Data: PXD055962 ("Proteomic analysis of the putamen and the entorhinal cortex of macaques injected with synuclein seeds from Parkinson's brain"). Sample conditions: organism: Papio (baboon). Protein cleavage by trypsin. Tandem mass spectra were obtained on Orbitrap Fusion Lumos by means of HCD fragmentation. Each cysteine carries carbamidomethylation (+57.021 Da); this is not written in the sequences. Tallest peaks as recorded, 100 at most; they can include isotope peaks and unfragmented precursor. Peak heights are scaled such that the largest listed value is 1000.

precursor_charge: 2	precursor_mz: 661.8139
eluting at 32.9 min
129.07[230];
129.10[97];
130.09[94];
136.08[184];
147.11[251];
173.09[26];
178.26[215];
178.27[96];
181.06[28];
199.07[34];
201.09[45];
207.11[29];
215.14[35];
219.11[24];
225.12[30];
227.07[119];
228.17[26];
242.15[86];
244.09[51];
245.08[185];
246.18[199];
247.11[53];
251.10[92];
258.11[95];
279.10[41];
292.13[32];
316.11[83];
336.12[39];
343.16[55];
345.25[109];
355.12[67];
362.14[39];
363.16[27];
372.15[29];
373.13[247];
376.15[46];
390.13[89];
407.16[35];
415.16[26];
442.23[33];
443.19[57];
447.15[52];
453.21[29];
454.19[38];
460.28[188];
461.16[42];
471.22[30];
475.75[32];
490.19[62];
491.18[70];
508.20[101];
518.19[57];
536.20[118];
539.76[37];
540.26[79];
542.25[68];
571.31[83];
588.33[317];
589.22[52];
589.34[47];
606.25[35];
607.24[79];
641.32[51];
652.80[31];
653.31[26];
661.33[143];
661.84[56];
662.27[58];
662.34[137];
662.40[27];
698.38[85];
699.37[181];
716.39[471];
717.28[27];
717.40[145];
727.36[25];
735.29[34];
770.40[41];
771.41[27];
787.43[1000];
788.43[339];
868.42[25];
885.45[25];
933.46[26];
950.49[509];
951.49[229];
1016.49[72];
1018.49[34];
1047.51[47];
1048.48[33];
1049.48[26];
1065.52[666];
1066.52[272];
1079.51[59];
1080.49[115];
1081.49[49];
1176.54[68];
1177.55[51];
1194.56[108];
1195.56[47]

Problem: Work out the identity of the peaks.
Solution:
147.11,y1 +K
246.18,y2 +V
345.25,y3 +V
460.28,y4 +D
588.33,y5 +Q
716.39,y6 +Q
787.43,y7 +A
950.49,y8 +Y
475.75,y8++
1065.52,y9 +D
1194.56,y10 +E
129.07,b2 +GA
258.11,b3 +E
373.13,b4 +D
536.20,b5 +Y
607.24,b6 +A
735.29,b7 +Q
129.10,y1-H2O
130.09,y1-NH3
228.17,y2-H2O
571.31,y5-NH3
698.38,y6-H2O
699.37,y6-NH3
770.40,y7-NH3
933.46,y8-NH3
1047.51,y9-H2O
1048.48,y9-NH3
1176.54,y10-H2O
355.12,b4-H2O
518.19,b5-H2O
589.22,b6-H2O
717.28,b7-H2O
508.20,a5
652.80,parent-H2O++
173.09,internal-AE-CO
201.09,internal-AE
227.07,internal-ED-H2O
244.09,internal-QD
245.08,internal-ED
251.10,internal-DY-CO
279.10,internal-DY
316.11,internal-AED
343.16,internal-QDV
363.16,internal-YAQ
372.15,internal-QQD
442.23,internal-QDVV
443.19,internal-AQQD
471.22,internal-QQDV
136.08,immonium Y
589.34,y5 M+1
653.31,parent-H2O++ M+1
717.40,y6 M+1
771.41,y7-NH3 M+1
788.43,y7 M+1
951.49,y8 M+1
1049.48,y9-NH3 M+1
1066.52,y9 M+1
1177.55,y10-H2O M+1
1195.56,y10 M+1

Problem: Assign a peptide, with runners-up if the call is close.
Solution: {"GAEDYAQQDVVK": "99%"}

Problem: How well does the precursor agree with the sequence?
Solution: Using the theoretical m/z of 661.8148, one obtains an error of -1.3 ppm.

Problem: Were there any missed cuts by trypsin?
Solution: No, none.

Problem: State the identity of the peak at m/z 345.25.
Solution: Ion: y3. m/z: 345.25. Corresponds to the last 3 residues (VVK), charge 1+.

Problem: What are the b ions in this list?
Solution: b2, b3, b4, b5, b6 and b7.